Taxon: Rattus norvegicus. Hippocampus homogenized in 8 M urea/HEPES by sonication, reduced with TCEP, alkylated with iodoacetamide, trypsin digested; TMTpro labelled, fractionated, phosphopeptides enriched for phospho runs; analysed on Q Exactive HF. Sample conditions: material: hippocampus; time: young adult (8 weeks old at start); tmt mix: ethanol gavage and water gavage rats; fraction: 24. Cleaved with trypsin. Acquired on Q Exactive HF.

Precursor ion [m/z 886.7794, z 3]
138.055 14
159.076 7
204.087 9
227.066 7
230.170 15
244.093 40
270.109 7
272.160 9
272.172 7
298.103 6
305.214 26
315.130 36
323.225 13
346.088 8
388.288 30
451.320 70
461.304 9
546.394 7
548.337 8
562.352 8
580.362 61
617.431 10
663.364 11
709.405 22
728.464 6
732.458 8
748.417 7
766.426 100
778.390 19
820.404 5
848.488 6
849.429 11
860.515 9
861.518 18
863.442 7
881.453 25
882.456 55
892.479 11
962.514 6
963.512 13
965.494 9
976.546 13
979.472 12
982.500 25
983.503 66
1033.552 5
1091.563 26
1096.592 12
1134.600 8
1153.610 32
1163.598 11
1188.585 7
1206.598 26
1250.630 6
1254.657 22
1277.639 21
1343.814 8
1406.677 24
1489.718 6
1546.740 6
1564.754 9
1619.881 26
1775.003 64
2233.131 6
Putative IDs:
#1 DQALK[TMTpro]DDDAETGLTDGEEK[TMTpro] 99%
PTMs: a TMTpro tag on K5 and a TMTpro tag on K19 | Bonds covered: 9 of 18 | From protein: Synaptotagmin-1 (Syt1, P21707) | Location: 115-133 | Neutral mass: 2657.316 Da
Peak labels:
227.066	b2-NH3
244.093	b2
272.160	int. TGL
298.103	b3-NH3
305.214	intact tag
315.130	b3
346.088	int. DDD
451.320	y1
562.352	y2-H2O
580.362	y2
617.431	int. ALK[TMTpro]
663.364	int. K[TMTpro]DD
709.405	y3
732.458	int. ALK[TMTpro]D
748.417	y4-H2O
766.426	y4
778.390	int. K[TMTpro]DDD
860.515	b5
863.442	y5-H2O
881.453	y5
982.500	y6
1134.600	y8-H2O
1163.598	y16-H2O²⁺